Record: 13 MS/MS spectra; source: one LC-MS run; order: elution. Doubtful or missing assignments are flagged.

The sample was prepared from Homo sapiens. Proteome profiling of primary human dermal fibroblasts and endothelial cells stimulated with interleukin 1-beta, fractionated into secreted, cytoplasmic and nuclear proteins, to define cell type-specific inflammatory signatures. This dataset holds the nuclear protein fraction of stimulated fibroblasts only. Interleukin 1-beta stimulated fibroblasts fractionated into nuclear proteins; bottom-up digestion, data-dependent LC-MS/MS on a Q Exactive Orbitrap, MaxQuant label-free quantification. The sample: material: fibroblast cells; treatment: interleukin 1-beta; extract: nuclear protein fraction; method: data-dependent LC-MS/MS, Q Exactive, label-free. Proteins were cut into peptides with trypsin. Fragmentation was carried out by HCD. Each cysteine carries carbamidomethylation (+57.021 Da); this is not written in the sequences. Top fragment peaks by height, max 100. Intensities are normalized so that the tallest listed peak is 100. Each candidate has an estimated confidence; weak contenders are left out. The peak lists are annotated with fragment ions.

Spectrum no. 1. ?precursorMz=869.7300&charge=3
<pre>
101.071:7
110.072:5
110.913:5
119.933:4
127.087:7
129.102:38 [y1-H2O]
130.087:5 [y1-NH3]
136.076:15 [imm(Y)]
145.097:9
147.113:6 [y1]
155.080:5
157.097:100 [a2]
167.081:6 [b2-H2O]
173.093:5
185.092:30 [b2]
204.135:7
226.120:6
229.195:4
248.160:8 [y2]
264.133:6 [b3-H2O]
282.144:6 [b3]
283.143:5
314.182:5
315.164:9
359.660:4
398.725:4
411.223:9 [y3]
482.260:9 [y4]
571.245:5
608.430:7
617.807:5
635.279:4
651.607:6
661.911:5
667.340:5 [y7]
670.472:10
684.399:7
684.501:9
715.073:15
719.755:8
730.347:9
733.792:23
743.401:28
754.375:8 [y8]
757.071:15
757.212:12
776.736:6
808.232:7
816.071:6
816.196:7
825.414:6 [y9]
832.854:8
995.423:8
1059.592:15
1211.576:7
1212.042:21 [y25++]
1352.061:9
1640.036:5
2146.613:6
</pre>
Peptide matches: {"SPPSTGSTYGSSQ(+0.98)KEESAASGGAAYTK": "85%", "something unlisted": "15%"}

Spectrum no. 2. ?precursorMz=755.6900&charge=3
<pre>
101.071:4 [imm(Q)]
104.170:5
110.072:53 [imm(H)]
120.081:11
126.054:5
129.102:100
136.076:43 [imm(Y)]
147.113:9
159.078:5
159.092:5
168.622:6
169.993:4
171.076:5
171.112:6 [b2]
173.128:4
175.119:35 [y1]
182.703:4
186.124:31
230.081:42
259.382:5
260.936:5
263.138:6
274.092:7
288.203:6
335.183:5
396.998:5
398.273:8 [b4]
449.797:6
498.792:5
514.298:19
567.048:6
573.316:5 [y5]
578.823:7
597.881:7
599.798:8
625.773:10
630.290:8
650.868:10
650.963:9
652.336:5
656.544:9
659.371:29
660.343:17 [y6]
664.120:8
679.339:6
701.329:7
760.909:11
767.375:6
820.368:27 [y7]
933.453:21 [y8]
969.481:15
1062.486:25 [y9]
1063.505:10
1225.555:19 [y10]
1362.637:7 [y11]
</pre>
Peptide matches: {"IGKVDCTQHYELCSGNQVR as its M+1 isotope": "90%"}

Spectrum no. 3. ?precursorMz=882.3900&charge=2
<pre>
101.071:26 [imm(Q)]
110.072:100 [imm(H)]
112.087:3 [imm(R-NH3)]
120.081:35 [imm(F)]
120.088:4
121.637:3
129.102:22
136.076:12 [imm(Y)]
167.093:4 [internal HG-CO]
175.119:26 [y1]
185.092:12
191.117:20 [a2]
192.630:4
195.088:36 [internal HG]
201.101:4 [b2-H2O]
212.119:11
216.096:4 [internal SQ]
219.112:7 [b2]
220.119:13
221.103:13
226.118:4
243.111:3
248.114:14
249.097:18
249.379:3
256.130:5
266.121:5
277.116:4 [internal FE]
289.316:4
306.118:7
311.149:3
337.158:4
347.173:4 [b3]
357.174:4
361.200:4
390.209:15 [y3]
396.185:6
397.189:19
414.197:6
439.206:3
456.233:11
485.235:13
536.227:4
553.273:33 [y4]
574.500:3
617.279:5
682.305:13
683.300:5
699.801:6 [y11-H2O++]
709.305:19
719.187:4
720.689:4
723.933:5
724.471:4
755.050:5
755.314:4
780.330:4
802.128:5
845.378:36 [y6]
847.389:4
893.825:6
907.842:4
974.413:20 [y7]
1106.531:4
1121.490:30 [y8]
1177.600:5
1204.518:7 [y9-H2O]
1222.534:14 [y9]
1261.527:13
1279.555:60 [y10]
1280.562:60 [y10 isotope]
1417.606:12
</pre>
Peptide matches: {"FAQHGTFEYEYSQR as its M+1 isotope": "60%", "FAQ(+0.98)HGTFEYEYSQR": "30%"}
Deamidation and a 13C precursor both add about 1 Da.

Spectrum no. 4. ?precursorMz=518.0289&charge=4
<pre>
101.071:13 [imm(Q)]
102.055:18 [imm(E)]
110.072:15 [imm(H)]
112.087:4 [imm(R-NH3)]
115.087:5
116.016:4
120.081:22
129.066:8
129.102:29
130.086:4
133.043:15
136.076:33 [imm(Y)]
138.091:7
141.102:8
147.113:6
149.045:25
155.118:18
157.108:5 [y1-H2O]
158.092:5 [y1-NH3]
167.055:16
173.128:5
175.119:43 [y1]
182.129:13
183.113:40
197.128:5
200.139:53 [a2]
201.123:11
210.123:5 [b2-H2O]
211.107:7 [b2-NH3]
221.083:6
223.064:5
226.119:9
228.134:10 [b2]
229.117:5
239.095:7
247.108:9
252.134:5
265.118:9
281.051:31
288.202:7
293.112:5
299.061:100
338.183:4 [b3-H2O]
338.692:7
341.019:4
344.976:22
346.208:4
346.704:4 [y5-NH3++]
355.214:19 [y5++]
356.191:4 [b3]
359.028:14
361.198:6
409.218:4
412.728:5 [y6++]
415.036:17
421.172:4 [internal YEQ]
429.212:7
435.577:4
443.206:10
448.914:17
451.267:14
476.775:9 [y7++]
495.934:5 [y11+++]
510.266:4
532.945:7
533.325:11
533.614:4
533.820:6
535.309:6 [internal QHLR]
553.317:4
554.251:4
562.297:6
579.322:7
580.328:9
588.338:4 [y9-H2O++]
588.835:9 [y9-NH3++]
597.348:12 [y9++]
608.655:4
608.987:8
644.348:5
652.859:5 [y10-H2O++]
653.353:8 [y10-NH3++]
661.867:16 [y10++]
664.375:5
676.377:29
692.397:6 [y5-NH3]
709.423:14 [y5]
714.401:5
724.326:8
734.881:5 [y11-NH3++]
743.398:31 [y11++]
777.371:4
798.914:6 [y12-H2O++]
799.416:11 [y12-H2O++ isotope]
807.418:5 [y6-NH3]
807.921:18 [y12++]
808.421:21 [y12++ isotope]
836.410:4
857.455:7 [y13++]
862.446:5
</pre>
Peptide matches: {"NLQVEYEQLKDQHLRR": "99%"}

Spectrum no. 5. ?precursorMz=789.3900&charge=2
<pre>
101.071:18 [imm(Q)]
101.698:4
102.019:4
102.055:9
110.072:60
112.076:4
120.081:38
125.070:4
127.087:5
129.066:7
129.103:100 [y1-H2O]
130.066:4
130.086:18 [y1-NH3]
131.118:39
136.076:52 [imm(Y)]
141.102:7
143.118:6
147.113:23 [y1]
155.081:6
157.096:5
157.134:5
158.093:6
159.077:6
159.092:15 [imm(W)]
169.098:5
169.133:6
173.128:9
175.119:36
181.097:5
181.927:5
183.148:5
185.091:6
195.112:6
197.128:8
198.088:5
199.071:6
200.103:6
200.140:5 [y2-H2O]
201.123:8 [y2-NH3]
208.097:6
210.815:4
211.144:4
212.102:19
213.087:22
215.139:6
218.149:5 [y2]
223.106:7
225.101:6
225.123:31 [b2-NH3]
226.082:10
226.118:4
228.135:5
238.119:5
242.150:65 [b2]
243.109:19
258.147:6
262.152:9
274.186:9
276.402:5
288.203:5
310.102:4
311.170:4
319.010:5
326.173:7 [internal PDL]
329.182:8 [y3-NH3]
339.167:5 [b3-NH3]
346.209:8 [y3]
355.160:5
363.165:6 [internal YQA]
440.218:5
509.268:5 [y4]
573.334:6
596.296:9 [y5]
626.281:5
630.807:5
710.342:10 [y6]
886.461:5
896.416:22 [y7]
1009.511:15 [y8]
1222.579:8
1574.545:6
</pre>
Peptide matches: {"IQNPDLWNSYQAK as its M+1 isotope": "85%", "something unlisted": "15%"}

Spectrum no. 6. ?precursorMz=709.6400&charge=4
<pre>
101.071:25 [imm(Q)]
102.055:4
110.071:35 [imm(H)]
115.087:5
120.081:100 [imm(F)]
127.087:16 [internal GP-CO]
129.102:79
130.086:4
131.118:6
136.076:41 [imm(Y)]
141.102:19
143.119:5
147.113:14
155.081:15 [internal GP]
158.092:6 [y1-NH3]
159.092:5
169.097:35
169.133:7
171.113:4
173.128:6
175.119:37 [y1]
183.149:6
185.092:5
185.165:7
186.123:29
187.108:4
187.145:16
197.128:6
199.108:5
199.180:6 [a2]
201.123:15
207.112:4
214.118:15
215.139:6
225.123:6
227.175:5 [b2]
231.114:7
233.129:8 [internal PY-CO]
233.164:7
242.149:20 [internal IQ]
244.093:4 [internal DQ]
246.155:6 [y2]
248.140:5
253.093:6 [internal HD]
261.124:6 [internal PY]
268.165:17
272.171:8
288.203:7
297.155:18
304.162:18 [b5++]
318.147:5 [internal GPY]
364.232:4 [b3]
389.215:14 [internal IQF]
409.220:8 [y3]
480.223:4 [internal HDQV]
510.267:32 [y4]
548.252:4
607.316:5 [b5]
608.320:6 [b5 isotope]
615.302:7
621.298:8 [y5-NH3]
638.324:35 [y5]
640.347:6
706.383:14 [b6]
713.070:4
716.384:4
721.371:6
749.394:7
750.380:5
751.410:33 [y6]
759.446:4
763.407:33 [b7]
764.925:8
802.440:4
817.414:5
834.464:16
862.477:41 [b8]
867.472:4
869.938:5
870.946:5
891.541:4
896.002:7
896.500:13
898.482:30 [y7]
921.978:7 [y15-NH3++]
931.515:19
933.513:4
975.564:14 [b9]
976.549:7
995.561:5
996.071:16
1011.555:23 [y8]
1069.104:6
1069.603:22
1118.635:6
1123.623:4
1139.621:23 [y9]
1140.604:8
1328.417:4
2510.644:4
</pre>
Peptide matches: {"LLHDQVGVIQFGPYKQLFLQTYAR as its M+1 isotope": "90%"}

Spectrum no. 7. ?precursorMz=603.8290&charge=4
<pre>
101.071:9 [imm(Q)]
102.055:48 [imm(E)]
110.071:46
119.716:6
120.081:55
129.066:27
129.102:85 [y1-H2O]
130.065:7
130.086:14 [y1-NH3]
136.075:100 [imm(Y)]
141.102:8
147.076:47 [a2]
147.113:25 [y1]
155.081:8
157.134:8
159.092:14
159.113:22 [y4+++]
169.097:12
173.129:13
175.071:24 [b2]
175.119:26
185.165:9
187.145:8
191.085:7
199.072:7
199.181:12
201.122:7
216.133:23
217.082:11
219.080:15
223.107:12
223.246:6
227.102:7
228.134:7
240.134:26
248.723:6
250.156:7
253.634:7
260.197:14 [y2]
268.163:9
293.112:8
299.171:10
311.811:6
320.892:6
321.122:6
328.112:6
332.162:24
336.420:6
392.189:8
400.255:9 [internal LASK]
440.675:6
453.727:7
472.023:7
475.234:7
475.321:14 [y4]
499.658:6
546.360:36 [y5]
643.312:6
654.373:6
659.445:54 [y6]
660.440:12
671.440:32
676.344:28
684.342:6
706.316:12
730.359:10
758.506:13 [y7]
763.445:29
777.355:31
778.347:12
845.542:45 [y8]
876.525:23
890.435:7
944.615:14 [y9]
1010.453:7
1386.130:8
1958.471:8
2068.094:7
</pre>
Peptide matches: {"SSYEKLQSSLESEVSVLASKLK": "90%"}

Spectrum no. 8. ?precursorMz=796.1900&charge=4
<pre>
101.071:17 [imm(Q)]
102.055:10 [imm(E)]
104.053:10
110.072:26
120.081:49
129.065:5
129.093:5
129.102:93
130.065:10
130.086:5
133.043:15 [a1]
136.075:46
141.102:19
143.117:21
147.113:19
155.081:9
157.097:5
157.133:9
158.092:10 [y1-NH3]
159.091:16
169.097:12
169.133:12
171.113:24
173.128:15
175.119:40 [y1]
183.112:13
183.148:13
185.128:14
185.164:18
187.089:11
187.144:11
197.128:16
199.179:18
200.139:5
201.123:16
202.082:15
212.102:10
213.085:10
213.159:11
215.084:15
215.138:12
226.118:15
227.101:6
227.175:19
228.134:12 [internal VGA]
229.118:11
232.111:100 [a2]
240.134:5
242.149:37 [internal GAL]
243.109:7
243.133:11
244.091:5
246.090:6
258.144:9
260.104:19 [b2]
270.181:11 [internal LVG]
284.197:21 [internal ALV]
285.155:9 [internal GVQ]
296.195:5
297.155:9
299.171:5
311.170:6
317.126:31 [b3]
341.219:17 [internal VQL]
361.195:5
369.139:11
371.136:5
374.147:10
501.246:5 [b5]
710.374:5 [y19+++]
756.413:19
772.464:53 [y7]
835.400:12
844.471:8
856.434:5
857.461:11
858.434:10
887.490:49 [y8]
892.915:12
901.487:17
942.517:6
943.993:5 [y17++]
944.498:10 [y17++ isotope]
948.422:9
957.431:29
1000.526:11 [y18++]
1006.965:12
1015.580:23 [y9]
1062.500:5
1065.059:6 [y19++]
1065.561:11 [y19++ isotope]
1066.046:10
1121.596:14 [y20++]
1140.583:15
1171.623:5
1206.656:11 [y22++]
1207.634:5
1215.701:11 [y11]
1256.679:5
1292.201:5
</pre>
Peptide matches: {"CVGALVGLAVLELNNKEADSIKN(+0.98)GVQLLSR": "90%"}

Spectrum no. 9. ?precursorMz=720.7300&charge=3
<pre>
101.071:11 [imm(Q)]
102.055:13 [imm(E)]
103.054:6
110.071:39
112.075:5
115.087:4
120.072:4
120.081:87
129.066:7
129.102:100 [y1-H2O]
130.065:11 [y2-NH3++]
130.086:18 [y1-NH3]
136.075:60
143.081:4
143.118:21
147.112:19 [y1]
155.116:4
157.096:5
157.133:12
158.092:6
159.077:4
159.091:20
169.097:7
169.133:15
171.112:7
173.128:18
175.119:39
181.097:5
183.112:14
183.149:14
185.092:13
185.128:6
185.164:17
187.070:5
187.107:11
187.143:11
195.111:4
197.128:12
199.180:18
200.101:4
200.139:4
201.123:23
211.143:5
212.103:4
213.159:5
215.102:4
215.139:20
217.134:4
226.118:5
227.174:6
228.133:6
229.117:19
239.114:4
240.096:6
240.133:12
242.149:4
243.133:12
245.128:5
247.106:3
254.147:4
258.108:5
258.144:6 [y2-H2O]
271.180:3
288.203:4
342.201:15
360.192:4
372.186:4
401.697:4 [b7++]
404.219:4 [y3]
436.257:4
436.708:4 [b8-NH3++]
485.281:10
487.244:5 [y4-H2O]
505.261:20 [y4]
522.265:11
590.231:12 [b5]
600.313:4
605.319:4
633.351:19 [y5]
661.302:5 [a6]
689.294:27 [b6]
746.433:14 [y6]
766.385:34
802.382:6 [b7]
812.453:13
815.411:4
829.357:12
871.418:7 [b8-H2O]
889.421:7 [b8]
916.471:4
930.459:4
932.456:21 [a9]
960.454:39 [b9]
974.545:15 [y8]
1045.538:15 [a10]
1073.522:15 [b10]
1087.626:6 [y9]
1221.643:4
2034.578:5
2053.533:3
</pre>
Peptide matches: {"SRDCAVLSAIIDLIKTQEK": "99%"}

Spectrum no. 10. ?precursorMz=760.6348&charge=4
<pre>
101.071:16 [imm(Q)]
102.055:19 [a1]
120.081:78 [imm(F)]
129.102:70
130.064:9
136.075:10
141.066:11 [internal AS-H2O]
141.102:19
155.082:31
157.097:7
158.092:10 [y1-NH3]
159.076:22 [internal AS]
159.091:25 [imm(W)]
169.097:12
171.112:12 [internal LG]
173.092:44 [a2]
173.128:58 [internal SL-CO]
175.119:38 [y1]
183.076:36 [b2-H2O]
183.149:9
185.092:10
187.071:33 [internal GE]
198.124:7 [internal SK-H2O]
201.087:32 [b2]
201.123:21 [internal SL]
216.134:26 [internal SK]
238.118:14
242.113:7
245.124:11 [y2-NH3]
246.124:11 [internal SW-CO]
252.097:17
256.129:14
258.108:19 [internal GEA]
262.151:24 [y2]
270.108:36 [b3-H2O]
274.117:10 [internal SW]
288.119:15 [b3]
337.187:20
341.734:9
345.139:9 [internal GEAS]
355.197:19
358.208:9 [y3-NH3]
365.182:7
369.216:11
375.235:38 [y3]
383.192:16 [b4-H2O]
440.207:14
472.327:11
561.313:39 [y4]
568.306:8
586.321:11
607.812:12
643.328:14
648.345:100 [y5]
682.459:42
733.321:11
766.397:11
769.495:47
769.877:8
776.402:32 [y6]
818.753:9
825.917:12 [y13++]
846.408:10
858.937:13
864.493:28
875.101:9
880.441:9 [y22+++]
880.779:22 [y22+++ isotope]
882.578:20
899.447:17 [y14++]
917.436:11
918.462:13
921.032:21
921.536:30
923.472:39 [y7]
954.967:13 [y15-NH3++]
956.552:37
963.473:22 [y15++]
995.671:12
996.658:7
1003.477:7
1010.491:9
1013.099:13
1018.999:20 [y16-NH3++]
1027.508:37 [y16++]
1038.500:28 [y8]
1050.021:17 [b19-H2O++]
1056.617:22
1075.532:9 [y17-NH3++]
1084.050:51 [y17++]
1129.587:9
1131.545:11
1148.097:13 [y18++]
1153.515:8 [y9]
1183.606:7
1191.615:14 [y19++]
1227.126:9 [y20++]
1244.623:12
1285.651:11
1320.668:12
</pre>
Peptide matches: {"EASLGEASKLQQFLRDLDDFQSWLSR": "99%"}

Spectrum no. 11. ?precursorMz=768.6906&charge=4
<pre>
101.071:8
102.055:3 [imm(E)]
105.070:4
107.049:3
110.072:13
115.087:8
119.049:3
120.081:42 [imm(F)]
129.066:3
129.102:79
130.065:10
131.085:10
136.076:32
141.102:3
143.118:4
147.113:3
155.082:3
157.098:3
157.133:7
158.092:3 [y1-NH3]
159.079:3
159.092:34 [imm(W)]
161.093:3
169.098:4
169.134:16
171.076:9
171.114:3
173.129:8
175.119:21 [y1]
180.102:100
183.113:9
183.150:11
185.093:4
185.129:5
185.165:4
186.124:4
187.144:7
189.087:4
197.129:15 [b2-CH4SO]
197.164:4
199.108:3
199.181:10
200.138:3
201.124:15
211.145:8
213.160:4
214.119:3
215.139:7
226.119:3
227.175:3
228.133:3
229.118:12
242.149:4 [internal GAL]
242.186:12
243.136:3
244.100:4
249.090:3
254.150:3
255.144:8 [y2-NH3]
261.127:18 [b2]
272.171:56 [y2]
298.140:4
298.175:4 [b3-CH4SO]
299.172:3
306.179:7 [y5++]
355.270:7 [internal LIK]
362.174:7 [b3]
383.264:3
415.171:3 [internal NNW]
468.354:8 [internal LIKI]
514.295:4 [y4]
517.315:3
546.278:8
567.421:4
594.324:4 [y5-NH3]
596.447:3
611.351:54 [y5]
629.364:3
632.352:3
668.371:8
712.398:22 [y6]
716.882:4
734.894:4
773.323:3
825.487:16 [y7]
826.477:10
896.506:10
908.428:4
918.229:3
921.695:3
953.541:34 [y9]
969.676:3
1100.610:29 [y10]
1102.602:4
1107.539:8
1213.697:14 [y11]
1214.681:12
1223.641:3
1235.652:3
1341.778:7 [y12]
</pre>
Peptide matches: {"LM(+15.99)TSSTNNWVLIKIIKLFGALTPLEPR": "99%"}

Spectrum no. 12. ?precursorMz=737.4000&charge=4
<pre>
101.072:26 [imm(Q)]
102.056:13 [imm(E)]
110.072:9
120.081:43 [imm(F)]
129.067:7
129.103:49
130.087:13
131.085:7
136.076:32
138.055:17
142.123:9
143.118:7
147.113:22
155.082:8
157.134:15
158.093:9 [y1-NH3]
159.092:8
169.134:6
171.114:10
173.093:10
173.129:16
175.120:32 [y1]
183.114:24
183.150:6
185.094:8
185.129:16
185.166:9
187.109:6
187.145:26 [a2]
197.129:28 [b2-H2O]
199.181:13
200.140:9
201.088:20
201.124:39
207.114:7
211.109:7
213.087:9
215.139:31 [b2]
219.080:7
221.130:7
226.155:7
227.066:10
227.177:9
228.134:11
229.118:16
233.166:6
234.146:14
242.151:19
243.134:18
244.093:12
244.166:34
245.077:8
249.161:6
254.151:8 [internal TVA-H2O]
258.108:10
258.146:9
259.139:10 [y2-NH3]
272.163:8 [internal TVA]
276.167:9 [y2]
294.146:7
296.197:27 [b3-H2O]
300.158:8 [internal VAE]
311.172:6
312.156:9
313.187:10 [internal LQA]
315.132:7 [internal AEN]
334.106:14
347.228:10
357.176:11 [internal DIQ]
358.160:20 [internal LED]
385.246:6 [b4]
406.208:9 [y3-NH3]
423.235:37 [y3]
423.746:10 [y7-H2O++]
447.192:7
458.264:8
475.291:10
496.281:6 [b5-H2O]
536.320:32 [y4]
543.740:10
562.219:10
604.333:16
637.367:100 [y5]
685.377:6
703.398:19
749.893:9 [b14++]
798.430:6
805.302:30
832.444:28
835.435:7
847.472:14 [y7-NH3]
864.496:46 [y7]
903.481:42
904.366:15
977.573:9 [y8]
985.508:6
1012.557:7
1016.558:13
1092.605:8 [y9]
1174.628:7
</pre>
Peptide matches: {"LTVAENEAETKLQAILEDIQVTLFTR as its M+1 isotope": "80%", "something unlisted": "20%"}

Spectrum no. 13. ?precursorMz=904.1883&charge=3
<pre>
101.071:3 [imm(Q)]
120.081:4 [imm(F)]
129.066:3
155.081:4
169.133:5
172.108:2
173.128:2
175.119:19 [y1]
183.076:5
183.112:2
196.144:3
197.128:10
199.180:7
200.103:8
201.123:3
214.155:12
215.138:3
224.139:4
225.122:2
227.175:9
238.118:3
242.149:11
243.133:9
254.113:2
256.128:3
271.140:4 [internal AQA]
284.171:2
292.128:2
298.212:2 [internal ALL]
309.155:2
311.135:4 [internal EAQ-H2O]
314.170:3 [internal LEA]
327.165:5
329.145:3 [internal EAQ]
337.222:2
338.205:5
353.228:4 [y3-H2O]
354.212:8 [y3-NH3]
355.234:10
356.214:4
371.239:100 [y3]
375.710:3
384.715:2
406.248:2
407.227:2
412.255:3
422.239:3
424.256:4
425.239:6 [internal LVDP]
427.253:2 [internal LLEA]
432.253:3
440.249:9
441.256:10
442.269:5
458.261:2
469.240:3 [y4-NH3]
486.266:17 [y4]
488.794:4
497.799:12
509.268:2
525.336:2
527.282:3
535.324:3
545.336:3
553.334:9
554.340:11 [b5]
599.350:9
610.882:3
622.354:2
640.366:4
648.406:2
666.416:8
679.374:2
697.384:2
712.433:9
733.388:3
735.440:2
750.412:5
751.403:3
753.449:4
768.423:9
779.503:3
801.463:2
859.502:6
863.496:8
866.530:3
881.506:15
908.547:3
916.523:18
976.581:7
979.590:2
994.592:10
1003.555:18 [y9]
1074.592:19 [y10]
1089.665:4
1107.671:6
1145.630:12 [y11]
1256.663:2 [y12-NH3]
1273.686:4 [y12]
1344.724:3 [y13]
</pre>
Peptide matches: {"(+43.01)-GLLRATTAALLLEAQAATGFLVDPVR": "90%"}